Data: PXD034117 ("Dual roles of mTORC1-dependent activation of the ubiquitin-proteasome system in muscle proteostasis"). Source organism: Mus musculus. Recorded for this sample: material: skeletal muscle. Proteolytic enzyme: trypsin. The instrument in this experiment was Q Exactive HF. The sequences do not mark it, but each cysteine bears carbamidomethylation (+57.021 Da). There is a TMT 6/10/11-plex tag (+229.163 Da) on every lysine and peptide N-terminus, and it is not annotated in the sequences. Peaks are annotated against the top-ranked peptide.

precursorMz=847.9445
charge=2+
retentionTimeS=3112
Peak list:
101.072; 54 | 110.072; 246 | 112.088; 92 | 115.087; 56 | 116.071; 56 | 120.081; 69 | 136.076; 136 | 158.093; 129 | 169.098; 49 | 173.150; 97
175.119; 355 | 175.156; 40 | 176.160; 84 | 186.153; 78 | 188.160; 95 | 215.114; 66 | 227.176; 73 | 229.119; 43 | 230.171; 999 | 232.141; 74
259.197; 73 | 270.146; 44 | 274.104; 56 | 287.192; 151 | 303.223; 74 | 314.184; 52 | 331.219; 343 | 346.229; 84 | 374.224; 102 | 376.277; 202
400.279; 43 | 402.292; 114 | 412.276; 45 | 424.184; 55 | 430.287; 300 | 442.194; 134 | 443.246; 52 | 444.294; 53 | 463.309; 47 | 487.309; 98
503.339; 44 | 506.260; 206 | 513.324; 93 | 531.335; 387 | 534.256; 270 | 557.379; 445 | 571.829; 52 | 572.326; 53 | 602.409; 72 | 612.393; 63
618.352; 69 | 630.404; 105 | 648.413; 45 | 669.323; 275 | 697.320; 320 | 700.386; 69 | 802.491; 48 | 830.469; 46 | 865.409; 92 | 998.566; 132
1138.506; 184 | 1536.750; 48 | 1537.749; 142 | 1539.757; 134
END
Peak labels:
* 175.119 = y1 +R
* 232.141 = y2 +G
* 444.294 = y4 +LV
* 557.379 = y5 +L
* 830.469 = y8 +TGD
* 998.566 = y10 +PA
* 287.192 = b1 +G
* 374.224 = b2 +S
* 534.256 = b3 +C
* 697.320 = b4 +Y
* 865.409 = b6 +PA
* 1138.506 = b9 +TGD
* 158.093 = y1-NH3
* 215.114 = y2-NH3
* 314.184 = y3-NH3
* 259.197 = a1
* 346.229 = a2
* 506.260 = a3
* 669.323 = a4
* 270.146 = internal PAT
* 274.104 = internal TGD
* 442.194 = internal PATGD
* 112.088 = imm. R-NH3
* 136.076 = imm. Y
* 230.171 = intact tag
Best match: GSCYPATGDLLVGR (99%)
PTMs: only the fixed ones; Formula: C70[13C]4H120N19[15N]O23S; Theoretical neutral mass: 1693.8660 Da; Precursor error: +5.0 ppm; Explained intensity: 54%; Bond coverage: 9 of 13; Organism: Mus musculus; Neutral mass: 1693.874 Da; Order not shown by the fragments: P5-A6, T7-D9, L11-V12